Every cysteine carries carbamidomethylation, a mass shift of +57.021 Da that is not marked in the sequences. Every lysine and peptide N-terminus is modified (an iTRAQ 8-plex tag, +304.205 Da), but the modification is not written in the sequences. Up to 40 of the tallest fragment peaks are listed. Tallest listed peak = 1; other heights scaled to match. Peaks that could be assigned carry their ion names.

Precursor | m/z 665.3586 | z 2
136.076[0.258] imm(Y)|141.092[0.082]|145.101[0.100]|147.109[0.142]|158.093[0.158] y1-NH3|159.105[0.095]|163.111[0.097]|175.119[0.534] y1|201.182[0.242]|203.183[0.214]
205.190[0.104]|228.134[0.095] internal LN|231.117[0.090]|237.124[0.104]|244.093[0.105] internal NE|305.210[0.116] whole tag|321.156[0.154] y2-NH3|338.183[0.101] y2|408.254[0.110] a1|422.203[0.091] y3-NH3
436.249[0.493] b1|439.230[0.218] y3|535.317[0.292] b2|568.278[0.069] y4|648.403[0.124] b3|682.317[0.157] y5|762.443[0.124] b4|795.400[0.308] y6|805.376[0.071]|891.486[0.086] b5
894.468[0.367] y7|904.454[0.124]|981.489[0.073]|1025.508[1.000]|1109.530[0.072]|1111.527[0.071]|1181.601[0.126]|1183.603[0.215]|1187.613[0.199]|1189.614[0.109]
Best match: MVLNETYR
Estimated confidence: very strong
Intensity explained: 54%
Bonds covered: 7 of 7

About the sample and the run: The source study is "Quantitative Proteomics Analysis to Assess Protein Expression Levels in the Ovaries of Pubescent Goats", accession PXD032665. organism=Capra hircus. The sample: strain: Anhui white goat; material: ovary; itraq mix: prepubertal and pubertal ovaries. The protein sample was treated with trypsin for digestion. Which instrument? Q Exactive HF.